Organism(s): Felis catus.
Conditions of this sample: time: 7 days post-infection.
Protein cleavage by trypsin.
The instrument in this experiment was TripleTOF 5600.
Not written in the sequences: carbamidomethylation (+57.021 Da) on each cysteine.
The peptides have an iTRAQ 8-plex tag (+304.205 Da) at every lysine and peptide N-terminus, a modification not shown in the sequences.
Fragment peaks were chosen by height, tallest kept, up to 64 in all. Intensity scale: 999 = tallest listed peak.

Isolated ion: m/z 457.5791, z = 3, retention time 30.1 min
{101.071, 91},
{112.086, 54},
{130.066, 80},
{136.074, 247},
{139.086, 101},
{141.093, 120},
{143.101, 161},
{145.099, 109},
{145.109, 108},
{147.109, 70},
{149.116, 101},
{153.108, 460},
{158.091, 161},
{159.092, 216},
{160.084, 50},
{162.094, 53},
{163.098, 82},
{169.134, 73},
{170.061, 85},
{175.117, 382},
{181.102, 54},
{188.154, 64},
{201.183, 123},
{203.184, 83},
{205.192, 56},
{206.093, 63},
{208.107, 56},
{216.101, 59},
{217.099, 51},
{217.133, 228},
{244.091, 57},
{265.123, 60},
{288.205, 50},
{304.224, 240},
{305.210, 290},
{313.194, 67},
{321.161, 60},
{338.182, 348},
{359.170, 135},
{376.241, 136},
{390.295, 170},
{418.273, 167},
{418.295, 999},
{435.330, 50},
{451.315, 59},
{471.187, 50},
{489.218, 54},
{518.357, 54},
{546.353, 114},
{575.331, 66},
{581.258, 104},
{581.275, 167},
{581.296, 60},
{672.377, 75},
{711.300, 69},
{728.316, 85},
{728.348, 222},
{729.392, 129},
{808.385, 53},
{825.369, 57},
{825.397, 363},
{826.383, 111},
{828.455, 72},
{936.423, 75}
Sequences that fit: {"LQPFNEYR": 0.99}
Chemical formula: C56[13C]7H95N16[15N]O17
Error: -10.4 ppm
Residues the ladder does not order: N5-E6
Matched peaks:
101.07 → imm. Q
112.09 → imm. R-NH3
136.07 → imm. Y
158.09 → y1-NH3
175.12 → y1
244.09 → NE internal
305.21 → whole tag
321.16 → y2-NH3
338.18 → y2
359.17 → PFN internal
390.30 → a1
418.30 → b1
518.36 → a2
546.35 → b2
581.28 → y4
711.30 → y5-NH3
728.35 → y5
825.40 → y6
936.42 → y7-NH3